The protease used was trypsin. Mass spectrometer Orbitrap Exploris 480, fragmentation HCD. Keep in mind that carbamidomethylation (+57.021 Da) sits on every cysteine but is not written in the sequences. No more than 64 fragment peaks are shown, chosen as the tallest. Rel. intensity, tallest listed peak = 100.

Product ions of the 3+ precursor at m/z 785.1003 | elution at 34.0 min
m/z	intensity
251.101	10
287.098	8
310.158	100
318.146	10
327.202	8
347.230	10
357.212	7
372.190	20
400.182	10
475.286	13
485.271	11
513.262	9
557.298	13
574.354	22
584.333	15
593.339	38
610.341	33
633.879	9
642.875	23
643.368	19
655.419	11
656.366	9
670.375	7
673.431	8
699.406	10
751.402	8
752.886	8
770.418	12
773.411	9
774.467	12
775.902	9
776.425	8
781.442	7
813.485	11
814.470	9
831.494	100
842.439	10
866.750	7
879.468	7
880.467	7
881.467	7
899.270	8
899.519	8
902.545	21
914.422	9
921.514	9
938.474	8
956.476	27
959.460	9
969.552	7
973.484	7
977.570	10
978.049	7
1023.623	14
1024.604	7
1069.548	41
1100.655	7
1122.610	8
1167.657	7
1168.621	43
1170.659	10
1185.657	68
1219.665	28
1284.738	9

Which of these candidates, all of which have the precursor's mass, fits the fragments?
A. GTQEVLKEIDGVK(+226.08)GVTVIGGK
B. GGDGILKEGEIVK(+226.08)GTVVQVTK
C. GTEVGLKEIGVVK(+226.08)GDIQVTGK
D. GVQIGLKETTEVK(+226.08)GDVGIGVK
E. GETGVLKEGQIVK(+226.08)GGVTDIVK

Result: B, GGDGILKEGEIVK(+226.08)GTVVQVTK.

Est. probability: 0.90
Explained peaks: 287.098 [b4], 327.202 [int(VVQ)], 347.230 [y3], 357.212 [int(GTVV)], 372.190 [a5], 400.182 [b5], 475.286 [y4], 485.271 [a6], 513.262 [b6], 574.354 [y5], 584.333 [y9-H2O++], 593.339 [y9++], 642.875 [y10++], 655.419 [y6-H2O], 673.431 [y6], 699.406 [y11++], 752.886 [b13-H2O++], 770.418 [b8], 774.467 [y7], 813.485 [y8-H2O], 814.470 [y8-NH3], 831.494 [y8], 881.467 [b16-H2O++], 938.474 [b10-H2O], 956.476 [b10], 977.570 [y16++], 1069.548 [b11], 1167.657 [y9-H2O], 1168.621 [b12], 1185.657 [y9], 1284.738 [y10]